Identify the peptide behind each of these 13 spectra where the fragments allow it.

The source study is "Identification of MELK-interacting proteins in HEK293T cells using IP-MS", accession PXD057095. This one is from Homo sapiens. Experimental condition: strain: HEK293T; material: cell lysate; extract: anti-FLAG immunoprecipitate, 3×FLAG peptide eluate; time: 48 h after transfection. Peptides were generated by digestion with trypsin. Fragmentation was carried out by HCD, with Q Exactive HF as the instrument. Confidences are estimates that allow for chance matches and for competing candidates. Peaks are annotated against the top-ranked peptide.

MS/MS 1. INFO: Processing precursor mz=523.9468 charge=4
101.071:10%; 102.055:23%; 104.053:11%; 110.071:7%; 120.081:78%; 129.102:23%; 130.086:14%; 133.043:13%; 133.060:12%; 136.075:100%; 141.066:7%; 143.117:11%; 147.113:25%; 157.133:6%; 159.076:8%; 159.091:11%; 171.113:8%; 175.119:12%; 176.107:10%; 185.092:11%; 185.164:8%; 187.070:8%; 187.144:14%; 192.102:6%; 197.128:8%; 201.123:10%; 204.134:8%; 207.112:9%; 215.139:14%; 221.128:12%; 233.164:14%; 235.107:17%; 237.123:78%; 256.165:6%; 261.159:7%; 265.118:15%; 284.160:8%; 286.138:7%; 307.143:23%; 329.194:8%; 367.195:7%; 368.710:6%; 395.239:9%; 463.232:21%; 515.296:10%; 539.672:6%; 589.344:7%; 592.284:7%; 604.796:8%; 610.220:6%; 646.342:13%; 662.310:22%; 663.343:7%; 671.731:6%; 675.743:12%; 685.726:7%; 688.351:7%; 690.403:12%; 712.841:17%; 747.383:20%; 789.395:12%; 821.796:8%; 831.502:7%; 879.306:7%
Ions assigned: 147.113 y1, 307.143 y2, 463.232 y4, 675.743 y11++, 821.796 y13++, 879.306 y14++, 265.118 b2, 129.102 y1-H2O, 130.086 y1-NH3, 237.123 a2, 286.138 EGV internal, 102.055 Imm-E, 104.053 Imm-M, 133.043 Imm-C(cam), 136.075 Imm-Y
Candidate: TYADYESVNEC[Carbamidomethyl]MEGVC[Carbamidomethyl]K with a calcium ion in place of two protons (+37.947 Da); the site is not settled - 90%

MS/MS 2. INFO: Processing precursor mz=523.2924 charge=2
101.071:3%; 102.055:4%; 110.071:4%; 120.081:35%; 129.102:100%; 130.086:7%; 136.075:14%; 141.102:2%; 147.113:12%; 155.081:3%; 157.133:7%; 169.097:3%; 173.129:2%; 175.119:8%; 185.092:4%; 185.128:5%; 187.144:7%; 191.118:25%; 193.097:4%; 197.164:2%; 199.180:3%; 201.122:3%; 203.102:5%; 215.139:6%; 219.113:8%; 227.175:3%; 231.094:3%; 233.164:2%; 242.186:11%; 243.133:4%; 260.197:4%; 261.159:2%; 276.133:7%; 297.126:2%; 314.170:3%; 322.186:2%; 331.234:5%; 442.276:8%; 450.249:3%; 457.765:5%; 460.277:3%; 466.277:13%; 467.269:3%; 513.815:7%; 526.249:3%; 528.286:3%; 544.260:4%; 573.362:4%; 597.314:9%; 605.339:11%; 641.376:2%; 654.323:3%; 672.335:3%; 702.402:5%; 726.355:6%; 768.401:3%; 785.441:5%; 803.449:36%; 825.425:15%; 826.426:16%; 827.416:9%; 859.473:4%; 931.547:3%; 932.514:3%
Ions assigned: 147.113 y1, 260.197 y2, 331.234 y3, 460.277 y4, 573.362 y5, 702.402 y6, 803.449 y7, 243.133 b2, 129.102 y1-H2O, 130.086 y1-NH3, 242.186 y2-H2O, 785.441 y7-H2O, 215.139 a2, 102.055 Imm-E
Candidate: LETEIEALK - 99%

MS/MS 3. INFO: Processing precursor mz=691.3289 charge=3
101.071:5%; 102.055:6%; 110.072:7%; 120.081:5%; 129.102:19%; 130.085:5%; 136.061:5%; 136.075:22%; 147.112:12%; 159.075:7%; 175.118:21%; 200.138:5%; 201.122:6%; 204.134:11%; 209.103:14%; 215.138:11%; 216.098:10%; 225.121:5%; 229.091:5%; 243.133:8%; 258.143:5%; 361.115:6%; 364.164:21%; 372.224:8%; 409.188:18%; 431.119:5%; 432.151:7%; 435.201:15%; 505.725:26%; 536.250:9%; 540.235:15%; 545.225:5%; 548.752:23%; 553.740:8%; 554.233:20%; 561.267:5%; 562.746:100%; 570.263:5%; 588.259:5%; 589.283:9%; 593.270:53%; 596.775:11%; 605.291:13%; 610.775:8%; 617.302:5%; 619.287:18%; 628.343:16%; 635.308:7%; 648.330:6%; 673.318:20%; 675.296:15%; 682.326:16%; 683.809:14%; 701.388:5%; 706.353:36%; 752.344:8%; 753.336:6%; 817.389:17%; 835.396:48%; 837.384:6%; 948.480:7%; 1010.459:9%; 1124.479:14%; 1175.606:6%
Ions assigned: 147.112 y1, 204.134 y2, 364.164 y3, 435.201 y4, 536.250 y5, 593.270 y6, 706.353 y7, 835.396 y8, 948.480 y9, 617.302 y12++, 159.075 b2, 258.143 b3, 589.283 b5, 752.344 b6, 505.725 b9++, 1124.479 b10, 562.746 b10++, 619.287 b11++, 683.809 b12++, 129.102 y1-H2O, 130.085 y1-NH3, 817.389 y8-H2O, 553.740 b10-H2O++, 554.233 b10-NH3++, 610.775 b11-NH3++, 675.296 b12-NH3++, 215.138 IE-CO internal, 225.121 IE-H2O internal, 229.091 NN internal, 243.133 IE internal, 102.055 Imm-E, 110.072 Imm-H, 136.075 Imm-Y
Candidate: TGVH[Carbamidomethyl]HYSGNNIELGTAC[Carbamidomethyl]GK - 40%; TGVHH[Carbamidomethyl]YSGNNIELGTAC[Carbamidomethyl]GK - 35%; another sequence or form - 25%

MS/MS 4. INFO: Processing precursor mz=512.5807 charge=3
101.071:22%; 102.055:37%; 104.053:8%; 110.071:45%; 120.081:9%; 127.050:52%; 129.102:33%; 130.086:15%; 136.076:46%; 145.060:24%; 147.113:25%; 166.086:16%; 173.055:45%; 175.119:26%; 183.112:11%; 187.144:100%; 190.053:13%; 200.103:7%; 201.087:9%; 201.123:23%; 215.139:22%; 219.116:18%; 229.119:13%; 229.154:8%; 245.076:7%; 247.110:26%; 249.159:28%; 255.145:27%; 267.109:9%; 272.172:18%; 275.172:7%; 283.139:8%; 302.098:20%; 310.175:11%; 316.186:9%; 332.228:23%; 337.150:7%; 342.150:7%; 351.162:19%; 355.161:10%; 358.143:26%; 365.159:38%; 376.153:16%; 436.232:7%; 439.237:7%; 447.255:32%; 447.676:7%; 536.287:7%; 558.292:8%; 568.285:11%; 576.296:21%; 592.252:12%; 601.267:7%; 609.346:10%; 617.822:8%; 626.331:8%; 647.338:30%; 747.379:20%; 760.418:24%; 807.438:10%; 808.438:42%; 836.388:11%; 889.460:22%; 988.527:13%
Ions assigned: 147.113 y1, 332.228 y3, 447.255 y4, 576.296 y5, 647.338 y6, 760.418 y7, 889.460 y8, 988.527 y9, 568.285 y10++, 617.822 y11++, 173.055 b2, 302.098 b3, 129.102 y1-H2O, 130.086 y1-NH3, 558.292 y5-H2O, 436.232 y8-H2O++, 536.287 y10-CH4SO++, 145.060 a2, 358.143 EVM[Oxidation]-H2O internal, 376.153 EVM[Oxidation] internal, 102.055 Imm-E, 104.053 Imm-M
Candidate: GDEVM[Oxidation]VELAEN[Deamidated]GKK - 99%

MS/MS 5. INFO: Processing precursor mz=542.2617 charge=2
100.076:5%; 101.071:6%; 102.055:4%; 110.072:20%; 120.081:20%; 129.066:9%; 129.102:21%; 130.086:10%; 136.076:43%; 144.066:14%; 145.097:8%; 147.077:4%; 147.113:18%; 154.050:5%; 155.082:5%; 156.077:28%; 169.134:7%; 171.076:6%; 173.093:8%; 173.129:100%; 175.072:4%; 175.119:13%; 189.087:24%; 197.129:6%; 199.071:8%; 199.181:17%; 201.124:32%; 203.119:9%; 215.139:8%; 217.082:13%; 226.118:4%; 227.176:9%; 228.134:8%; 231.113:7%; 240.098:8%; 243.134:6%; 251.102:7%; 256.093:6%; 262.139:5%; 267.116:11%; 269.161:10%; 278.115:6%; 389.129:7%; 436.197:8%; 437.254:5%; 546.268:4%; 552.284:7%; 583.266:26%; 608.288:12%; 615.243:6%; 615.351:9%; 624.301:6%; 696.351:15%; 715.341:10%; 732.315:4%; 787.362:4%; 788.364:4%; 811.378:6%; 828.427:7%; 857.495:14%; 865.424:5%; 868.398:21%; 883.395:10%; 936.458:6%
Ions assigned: 156.077 y1, 269.161 y2, 546.268 y4, 883.395 y7, 201.124 b2, 173.129 a2, 110.072 Imm-H, 136.076 Imm-Y
Candidate: SLSSYNYIH - 50%; another sequence or form - 50%

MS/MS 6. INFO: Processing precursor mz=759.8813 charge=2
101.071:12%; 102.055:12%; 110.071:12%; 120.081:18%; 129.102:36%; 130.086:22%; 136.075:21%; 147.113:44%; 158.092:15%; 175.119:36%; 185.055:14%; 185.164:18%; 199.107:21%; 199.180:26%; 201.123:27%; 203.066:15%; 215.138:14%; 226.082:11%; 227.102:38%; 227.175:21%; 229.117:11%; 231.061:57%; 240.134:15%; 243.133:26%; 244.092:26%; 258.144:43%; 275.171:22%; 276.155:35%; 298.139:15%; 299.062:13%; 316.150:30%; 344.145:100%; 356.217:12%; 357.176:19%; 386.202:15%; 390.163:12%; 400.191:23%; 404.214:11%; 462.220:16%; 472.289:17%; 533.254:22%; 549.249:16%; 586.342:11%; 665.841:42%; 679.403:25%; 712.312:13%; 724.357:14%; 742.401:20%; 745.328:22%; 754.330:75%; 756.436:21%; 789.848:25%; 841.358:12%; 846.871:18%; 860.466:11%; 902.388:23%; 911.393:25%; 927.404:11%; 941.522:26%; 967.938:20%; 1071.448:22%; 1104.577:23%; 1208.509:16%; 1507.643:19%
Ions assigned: 175.119 y1, 472.289 y4, 756.436 y7, 941.522 y9, 1104.577 y10, 665.841 y12++, 158.092 y1-NH3, 258.144 a3, 101.071 Imm-Q, 102.055 Imm-E, 136.075 Imm-Y
Candidate: TSPEYGQGINPISR - 99%

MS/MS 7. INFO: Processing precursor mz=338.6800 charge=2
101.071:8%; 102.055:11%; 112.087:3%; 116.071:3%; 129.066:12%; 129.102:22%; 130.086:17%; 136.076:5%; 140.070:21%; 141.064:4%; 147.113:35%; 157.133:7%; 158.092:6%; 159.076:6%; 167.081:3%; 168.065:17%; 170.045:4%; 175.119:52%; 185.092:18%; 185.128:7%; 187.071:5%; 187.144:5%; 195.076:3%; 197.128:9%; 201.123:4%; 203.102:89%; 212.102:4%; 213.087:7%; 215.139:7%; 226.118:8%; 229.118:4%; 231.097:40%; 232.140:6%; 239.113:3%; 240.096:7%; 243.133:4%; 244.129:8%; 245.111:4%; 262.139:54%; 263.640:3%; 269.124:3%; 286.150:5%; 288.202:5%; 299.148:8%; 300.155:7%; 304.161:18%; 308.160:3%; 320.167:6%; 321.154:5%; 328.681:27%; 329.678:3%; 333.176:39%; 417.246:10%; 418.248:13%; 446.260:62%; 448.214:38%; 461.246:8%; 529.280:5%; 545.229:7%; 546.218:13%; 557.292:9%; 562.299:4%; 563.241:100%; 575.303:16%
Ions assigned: no ion series assigned
Candidate: no reliable match

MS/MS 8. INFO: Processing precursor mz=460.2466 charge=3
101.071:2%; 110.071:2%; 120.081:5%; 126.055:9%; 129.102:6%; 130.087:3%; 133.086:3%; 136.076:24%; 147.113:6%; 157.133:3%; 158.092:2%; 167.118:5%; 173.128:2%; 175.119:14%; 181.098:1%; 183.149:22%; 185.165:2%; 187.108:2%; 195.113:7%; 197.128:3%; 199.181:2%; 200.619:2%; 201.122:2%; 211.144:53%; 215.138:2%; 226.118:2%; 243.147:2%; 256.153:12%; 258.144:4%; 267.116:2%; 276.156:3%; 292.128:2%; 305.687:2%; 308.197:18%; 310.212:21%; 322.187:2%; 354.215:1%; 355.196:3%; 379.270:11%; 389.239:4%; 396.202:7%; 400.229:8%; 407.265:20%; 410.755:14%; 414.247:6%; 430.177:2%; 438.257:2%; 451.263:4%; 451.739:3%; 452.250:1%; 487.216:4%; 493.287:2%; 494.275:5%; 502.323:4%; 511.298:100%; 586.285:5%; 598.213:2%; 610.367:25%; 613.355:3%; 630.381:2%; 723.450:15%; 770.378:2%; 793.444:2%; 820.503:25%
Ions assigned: 147.113 y1, 276.156 y2, 389.239 y3, 502.323 y4, 630.381 y5, 793.444 y6, 243.147 b2, 487.216 b4, 586.285 b5, 129.102 y1-H2O, 130.087 y1-NH3, 258.144 y2-H2O, 613.355 y5-NH3, 226.118 b2-NH3, 101.071 Imm-Q, 136.076 Imm-Y
Candidate: NKDEVYQILEK - 90%

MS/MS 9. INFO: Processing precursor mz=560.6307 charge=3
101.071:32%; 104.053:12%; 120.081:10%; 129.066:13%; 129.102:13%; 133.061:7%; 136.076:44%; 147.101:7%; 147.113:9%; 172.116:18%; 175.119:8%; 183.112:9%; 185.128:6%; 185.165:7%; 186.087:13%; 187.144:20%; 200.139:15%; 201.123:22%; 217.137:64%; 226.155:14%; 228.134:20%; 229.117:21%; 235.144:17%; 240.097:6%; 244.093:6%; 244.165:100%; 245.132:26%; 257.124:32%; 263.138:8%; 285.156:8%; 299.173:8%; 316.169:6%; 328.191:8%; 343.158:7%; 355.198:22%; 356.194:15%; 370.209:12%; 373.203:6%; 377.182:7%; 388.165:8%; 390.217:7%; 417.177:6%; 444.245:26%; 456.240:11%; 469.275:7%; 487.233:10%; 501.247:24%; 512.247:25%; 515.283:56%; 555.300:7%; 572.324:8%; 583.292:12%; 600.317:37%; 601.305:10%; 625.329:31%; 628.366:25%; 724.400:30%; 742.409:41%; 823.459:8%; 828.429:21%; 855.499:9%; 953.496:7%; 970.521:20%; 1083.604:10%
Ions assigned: 175.119 y1, 512.247 y4, 625.329 y5, 724.400 y6, 417.177 b3, 583.292 b5-H2O, 101.071 Imm-Q, 136.076 Imm-Y
Candidate: VW[Oxidation]DLAQQVVLSSYR - 70%; another sequence or form - 30%

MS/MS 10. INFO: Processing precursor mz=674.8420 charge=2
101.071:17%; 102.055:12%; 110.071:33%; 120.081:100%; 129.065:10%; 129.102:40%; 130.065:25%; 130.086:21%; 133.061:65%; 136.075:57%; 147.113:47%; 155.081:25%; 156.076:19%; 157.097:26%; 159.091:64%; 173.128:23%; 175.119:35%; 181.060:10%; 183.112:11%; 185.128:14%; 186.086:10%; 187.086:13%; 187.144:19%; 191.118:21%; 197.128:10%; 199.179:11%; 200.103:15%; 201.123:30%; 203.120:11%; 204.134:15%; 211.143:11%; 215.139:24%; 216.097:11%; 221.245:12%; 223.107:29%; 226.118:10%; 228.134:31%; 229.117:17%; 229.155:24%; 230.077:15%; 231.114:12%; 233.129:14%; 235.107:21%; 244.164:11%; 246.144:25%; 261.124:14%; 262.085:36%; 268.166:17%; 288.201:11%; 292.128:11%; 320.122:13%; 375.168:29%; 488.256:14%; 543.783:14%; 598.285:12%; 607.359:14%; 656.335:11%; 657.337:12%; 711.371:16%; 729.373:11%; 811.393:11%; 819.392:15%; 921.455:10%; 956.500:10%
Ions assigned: 133.061 y1, 246.144 y2, 157.097 b2, 228.134 b3, 729.373 b8, 956.500 b10, 229.117 y2-NH3, 375.168 y3-H2O, 598.285 b7-H2O, 711.371 b8-H2O, 129.102 a2, 102.055 Imm-E
Candidate: VGASEATLLNM[Oxidation]LN - 99%

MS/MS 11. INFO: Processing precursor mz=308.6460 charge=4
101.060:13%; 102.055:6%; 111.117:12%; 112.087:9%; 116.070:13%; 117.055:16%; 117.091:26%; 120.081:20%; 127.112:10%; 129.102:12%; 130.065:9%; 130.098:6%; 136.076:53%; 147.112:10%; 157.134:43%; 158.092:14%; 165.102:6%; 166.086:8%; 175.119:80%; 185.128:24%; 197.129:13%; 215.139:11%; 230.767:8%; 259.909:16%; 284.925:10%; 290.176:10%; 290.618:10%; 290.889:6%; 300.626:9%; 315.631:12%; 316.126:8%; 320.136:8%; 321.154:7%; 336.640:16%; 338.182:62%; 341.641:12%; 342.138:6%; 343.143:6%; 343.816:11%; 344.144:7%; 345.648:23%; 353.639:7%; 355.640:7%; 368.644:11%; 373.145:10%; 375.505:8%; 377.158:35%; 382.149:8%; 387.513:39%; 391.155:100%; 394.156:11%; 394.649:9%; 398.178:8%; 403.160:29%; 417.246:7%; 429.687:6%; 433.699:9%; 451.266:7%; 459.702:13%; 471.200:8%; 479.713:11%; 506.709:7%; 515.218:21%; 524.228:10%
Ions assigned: 175.119 y1, 338.182 y2, 451.266 y3, 403.160 y6++, 459.702 y7++, 524.228 y8++, 290.889 y9++++, 185.128 b2, 158.092 y1-NH3, 321.154 y2-NH3, 394.156 y6-H2O++, 394.649 y6-NH3++, 515.218 y8-H2O++, 157.134 a2, 102.055 Imm-E, 112.087 Imm-R-NH3, 136.076 Imm-Y
Candidate: ALELDSNLYR + a calcium ion in place of two protons (+37.947 Da) (site open) - 90%

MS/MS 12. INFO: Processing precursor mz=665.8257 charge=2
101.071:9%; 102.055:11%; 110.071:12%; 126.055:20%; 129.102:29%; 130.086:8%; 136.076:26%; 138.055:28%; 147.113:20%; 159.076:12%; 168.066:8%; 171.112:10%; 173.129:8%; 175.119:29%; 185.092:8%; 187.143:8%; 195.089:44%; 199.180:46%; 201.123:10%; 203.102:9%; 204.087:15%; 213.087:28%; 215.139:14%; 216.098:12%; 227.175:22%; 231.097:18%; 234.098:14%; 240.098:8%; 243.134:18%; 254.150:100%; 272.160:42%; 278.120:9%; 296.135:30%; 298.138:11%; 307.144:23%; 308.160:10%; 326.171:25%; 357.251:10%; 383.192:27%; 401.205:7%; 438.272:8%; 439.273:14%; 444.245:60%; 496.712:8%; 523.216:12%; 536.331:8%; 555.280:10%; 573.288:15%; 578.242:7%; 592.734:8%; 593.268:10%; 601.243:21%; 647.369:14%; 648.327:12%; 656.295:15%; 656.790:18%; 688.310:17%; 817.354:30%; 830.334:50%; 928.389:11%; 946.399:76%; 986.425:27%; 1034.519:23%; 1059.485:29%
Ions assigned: no ion series assigned
Candidate: unknown

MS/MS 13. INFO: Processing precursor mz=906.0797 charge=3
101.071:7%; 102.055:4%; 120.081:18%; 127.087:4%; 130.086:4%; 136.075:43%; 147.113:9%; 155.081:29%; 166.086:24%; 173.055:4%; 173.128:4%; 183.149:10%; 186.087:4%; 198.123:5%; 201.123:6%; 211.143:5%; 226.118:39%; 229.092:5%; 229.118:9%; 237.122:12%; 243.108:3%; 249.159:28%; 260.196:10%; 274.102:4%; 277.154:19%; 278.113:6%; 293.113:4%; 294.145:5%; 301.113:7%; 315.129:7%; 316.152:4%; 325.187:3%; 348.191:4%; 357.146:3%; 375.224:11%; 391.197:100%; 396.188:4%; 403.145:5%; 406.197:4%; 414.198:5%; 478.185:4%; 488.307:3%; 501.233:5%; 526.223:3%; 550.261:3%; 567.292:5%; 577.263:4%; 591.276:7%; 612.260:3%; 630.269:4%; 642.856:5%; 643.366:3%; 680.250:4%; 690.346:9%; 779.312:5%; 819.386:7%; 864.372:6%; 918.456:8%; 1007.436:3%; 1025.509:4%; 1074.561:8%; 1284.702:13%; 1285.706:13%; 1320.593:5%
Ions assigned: 166.086 y1, 237.122 y2, 294.145 y3, 391.197 y4, 277.154 b2, 406.197 b3, 591.276 b5, 690.346 b6, 819.386 b7, 918.456 b8, 1320.593 b12, 249.159 a2, 127.087 PG-CO internal, 155.081 PG internal, 173.055 GD internal, 173.128 VT-CO internal, 186.087 GQ internal, 198.123 QP-CO internal, 201.123 VT internal, 226.118 QP internal, 229.118 VE internal, 274.102 TGD internal, 278.113 YN internal, 293.113 YE internal, 301.113 DGQ internal, 315.129 EGQ internal, 316.152 VES internal, 403.145 TGDE internal, 414.198 EGQV internal, 101.071 Imm-Q, 102.055 Imm-E, 120.081 Imm-F, 136.075 Imm-Y
Candidate: IYEGQVEVTGDEYNVESIDGQPGAF - 90%